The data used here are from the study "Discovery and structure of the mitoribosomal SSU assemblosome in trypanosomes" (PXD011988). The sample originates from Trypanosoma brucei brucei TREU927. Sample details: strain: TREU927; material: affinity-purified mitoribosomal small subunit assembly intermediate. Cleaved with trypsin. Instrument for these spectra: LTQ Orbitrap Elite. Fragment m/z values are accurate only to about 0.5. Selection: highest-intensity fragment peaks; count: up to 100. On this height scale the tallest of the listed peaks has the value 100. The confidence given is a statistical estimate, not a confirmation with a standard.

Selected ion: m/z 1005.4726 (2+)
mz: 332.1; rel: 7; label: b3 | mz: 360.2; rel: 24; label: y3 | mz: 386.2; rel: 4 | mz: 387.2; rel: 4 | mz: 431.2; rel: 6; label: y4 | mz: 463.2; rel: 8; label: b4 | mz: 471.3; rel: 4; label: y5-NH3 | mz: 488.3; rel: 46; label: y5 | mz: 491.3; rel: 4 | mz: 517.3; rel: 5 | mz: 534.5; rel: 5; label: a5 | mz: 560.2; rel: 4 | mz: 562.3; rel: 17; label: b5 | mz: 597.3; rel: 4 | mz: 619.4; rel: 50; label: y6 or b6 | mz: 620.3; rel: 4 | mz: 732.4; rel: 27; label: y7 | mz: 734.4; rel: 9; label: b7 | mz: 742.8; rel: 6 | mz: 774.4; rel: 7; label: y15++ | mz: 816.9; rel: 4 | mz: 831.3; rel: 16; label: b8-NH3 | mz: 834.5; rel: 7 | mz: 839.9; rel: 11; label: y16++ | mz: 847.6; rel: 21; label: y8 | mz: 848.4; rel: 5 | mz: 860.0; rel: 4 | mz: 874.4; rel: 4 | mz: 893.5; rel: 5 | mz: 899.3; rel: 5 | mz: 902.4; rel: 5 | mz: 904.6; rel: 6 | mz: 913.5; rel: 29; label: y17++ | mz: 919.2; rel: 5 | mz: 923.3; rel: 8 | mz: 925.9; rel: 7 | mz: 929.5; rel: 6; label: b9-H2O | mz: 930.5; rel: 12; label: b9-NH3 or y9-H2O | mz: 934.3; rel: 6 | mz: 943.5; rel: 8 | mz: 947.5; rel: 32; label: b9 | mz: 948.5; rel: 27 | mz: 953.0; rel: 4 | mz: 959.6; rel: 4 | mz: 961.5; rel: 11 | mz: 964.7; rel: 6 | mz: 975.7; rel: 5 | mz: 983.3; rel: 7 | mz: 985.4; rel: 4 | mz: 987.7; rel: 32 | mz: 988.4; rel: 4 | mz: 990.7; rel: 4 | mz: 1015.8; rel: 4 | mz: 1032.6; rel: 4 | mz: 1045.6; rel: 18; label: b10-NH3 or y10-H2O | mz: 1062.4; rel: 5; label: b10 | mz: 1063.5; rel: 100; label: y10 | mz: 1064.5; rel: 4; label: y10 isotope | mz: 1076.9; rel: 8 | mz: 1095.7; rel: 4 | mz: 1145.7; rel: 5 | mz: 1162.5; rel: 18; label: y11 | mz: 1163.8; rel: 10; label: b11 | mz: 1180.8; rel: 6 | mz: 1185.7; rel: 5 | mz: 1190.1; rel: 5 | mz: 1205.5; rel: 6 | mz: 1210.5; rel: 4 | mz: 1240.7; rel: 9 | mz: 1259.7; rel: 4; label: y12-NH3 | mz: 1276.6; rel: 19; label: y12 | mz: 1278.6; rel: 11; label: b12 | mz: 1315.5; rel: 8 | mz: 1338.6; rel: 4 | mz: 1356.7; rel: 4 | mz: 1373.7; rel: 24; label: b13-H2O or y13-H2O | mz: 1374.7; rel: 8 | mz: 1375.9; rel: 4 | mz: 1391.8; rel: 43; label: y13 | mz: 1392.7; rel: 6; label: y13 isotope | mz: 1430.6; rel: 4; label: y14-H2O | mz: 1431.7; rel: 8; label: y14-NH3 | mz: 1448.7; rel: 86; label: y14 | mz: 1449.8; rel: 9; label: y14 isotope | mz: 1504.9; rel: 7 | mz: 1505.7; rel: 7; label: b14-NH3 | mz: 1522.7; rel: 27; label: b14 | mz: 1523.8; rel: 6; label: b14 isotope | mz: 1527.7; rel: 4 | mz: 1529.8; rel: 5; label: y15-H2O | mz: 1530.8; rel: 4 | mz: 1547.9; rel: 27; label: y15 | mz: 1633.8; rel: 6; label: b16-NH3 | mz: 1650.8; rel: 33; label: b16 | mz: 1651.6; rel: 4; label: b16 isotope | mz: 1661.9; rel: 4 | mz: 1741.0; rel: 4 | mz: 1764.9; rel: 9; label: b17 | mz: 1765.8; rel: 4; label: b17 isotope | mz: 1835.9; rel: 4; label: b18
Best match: AIFMVGDNVDTDIMGANAR (99%)
Formula: C84H136N24O29S2 | Calculated monoisotopic mass: 2008.9346 Da | Precursor mass error: -2.0 ppm | Share of listed intensity explained: 72% | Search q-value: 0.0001 | Protein match: Uncharacterized protein (Tb09.211.1880, Q38DW6) | Protein's organism: Trypanosoma brucei | Order not shown by the fragments: A1-I2, I13-M14